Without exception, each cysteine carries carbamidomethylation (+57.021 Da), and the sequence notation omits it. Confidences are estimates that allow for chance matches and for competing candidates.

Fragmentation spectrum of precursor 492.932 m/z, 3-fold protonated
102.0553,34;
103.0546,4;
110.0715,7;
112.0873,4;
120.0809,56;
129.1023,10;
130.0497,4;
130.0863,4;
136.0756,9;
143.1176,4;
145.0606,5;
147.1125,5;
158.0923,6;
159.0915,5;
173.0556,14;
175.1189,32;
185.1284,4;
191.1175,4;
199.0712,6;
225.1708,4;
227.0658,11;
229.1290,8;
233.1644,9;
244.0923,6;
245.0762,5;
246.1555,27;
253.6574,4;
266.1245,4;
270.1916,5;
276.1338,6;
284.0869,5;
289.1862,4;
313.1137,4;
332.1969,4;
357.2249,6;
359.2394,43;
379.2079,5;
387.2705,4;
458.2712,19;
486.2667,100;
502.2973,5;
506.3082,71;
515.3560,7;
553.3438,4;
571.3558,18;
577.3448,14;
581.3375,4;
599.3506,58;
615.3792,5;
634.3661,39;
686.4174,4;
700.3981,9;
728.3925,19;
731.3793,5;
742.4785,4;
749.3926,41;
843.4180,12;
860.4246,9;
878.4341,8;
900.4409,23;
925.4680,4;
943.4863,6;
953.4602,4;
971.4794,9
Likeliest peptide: RISEIEDGAFLAR (0.99)
Modified residues: none; Theoretical neutral mass: 1475.7732 Da; Matched intensity: 85%; Source protein: Erlin-1 (erlin1, A0A8C4DJ37); Species: Dicentrarchus labrax; Observed mass: 1475.774 Da
Marked peaks:
102.0553,34 [imm E];
103.0546,4 [?];
110.0715,7 [?];
112.0873,4 [imm R-NH3];
120.0809,56 [imm F];
129.1023,10 [?];
130.0497,4 [?];
130.0863,4 [?];
136.0756,9 [?];
143.1176,4 [?];
145.0606,5 [int(DG-CO)];
147.1125,5 [?];
158.0923,6 [y(1)-NH3+];
159.0915,5 [?];
173.0556,14 [int(DG)];
175.1189,32 [y(1)+];
185.1284,4 [int(LA)];
191.1175,4 [?];
199.0712,6 [?];
225.1708,4 [?];
227.0658,11 [int(ED-H2O)];
229.1290,8 [y(2)-NH3+];
233.1644,9 [?];
244.0923,6 [int(DGA)];
245.0762,5 [int(ED)];
246.1555,27 [y(2)+];
253.6574,4 [y(4)++];
266.1245,4 [?];
270.1916,5 [b(2)+];
276.1338,6 [int(GAF)];
284.0869,5 [?];
289.1862,4 [?];
313.1137,4 [?];
332.1969,4 [int(AFL)];
357.2249,6 [b(3)+];
359.2394,43 [y(3)+];
379.2079,5 [?];
387.2705,4 [?];
458.2712,19 [a(4)+];
486.2667,100 [b(4)+];
502.2973,5 [?];
506.3082,71 [y(4)+];
515.3560,7 [?];
553.3438,4 [?];
571.3558,18 [a(5)+];
577.3448,14 [y(5)+];
581.3375,4 [b(5)-H2O+];
599.3506,58 [b(5)+];
615.3792,5 [?];
634.3661,39 [y(6)+];
686.4174,4 [?];
700.3981,9 [a(6)+];
728.3925,19 [b(6)+];
731.3793,5 [y(7)-H2O+];
742.4785,4 [?];
749.3926,41 [y(7)+];
843.4180,12 [b(7)+];
860.4246,9 [y(8)-H2O+];
878.4341,8 [y(8)+];
900.4409,23 [b(8)+];
925.4680,4 [?];
943.4863,6 [a(9)+];
953.4602,4 [b(9)-H2O+];
971.4794,9 [b(9)+]

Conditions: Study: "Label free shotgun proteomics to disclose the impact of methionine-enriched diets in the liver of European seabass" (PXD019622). The sample under study is from Dicentrarchus labrax. Sample conditions: material: liver; time: 85 days of feeding. Protein digestion was performed with trypsin. MS used: Q Exactive.